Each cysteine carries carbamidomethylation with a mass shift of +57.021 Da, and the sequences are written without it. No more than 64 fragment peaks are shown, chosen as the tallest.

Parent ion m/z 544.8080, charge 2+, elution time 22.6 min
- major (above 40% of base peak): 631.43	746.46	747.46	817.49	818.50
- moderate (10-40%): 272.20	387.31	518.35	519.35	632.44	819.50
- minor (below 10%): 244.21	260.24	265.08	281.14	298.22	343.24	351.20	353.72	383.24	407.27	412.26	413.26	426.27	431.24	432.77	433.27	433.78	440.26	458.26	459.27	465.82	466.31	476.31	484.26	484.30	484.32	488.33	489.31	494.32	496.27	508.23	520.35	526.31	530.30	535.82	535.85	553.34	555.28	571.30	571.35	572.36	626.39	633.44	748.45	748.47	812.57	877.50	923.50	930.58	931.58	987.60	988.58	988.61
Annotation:
- y3, 387.31
- y4, 518.35
- y5, 631.43
- y6, 746.46
- y7, 817.49
- y8, 930.58
- y9, 987.60
- b3, 272.20
- b4, 343.24
- b5, 458.26
- b6, 571.35
- b5-H2O, 440.26
- b6-H2O, 553.34
- a3, 244.21
- y4 iso1, 519.35
- y5 iso1, 632.44
- y6 iso1, 747.46
- y7 iso1, 818.50
- y8 iso1, 931.58
- y9 iso1, 988.58
Interpretation: TGLADLMVLR [0.99]
Molecular formula: C47H85N13O14S
Theoretical neutral mass: 1087.6060 Da
Share of listed intensity explained: 77%
Bond coverage: 7 of 9
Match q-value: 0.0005
Protein: Glucose-signaling factor 2 (GSF2, Q04697)
Position in protein: 37-46
Residues the ladder does not order: V8-R10

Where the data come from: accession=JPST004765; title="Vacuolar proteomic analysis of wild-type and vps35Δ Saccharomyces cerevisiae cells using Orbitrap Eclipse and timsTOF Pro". This sample is of Saccharomyces cerevisiae origin. Vacuoles isolated from stationary-phase yeast cells; label-free LC-MS/MS acquired on Orbitrap Eclipse and timsTOF Pro for cross-validation. Experimental condition: strain: BY4741; material: isolated vacuoles; genotype: vps35 deletion; time: stationary phase. Enzyme used for proteolysis: trypsin. Fragments were measured at unit resolution, so match them within 0.5 m/z.